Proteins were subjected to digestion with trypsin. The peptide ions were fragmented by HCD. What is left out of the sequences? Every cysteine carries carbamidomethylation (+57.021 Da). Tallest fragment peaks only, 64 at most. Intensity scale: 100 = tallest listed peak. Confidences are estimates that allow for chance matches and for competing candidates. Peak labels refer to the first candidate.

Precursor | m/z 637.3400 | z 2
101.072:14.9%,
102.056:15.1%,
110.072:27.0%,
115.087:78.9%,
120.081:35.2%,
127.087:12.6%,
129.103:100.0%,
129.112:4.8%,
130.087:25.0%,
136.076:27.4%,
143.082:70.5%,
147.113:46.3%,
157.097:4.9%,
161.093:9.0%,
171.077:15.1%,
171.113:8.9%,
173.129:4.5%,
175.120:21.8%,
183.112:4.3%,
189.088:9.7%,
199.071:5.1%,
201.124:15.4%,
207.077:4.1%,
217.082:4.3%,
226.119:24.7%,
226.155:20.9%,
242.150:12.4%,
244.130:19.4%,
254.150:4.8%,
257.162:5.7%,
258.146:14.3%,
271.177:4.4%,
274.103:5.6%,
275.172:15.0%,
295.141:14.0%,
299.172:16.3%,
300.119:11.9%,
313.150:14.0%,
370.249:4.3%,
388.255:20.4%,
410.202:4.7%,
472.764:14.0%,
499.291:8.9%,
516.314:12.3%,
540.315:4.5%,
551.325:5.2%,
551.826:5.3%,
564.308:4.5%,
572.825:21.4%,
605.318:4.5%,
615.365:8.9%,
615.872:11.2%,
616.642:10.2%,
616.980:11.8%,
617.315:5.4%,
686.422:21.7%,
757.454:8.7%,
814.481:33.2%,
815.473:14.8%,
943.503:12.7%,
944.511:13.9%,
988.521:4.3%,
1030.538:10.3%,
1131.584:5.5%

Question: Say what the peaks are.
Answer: 101.07 = imm Q; 102.06 = imm E; 115.09 = a1; 129.10 = y1-H2O; 130.09 = y1-NH3; 143.08 = b1; 147.11 = y1; 161.09 = int TS-CO; 171.08 = int TS-H2O; 171.11 = int GL; 189.09 = int TS; 199.07 = int SE-H2O; 217.08 = int SE; 226.12 = b2-H2O; 242.15 = int LQ; 244.13 = b2; 257.16 = y2-H2O; 258.15 = y2-NH3; 274.10 = int SEG; 275.17 = y2; 299.17 = int GLQ; 313.15 = b3-H2O; 388.26 = y3; 499.29 = y4-NH3; 516.31 = y4; 686.42 = y6; 757.45 = y7; 814.48 = y8; 1030.54 = y10; 1131.58 = y11

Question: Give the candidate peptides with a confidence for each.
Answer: [Carbamyl]-VTSEGAGLQLQK
Certainty: 99%

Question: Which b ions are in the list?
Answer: b1 and b2.

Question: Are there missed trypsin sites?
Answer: Zero missed sites.

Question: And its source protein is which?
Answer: Lysosomal alpha-glucosidase (GAA, P10253), residues 892 to 903.

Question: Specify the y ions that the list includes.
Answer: y1, y2, y3, y4, y6, y7, y8, y10 and y11.